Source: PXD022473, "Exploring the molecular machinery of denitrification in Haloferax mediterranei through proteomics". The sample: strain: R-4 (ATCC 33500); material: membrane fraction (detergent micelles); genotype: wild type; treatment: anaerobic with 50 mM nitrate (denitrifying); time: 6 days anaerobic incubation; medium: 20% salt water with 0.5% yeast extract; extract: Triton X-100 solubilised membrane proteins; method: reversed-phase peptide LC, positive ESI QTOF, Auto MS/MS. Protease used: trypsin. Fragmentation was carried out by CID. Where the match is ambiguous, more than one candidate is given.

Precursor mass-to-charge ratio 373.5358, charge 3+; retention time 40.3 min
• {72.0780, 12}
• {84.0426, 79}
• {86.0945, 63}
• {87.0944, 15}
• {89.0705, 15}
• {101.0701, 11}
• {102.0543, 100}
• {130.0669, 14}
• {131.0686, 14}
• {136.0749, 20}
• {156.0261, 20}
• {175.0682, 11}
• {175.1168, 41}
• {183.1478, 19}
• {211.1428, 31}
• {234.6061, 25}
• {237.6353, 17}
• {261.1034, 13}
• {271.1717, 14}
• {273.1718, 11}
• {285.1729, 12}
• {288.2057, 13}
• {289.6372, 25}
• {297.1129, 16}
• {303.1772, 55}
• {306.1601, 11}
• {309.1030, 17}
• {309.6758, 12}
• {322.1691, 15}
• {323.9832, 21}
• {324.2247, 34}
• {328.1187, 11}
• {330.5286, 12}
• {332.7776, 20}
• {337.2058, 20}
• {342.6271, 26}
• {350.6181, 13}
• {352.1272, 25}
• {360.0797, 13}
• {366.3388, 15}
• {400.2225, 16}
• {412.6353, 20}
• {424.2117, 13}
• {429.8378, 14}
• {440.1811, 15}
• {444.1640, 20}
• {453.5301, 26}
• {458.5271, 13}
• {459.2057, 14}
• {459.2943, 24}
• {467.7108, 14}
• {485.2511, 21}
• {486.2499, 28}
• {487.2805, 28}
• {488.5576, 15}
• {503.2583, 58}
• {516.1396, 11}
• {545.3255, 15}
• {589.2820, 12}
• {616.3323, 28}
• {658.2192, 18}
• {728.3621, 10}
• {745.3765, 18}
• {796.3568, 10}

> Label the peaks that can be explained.
- 175.1168: y1 +R
- 303.1772: y2 +Q
- 503.2583: y4 +EA
- 211.1428: b2 +IP
- 324.2247: b3 +L
- 616.3323: b5 +YE
- 745.3765: b6 +E
- 485.2511: y4-H2O
- 183.1478: a2
- 86.0945: imm L/I
- 101.0701: imm Q
- 102.0543: imm E
- 136.0749: imm Y

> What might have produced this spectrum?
{"IPLYEEAQR": 0.98}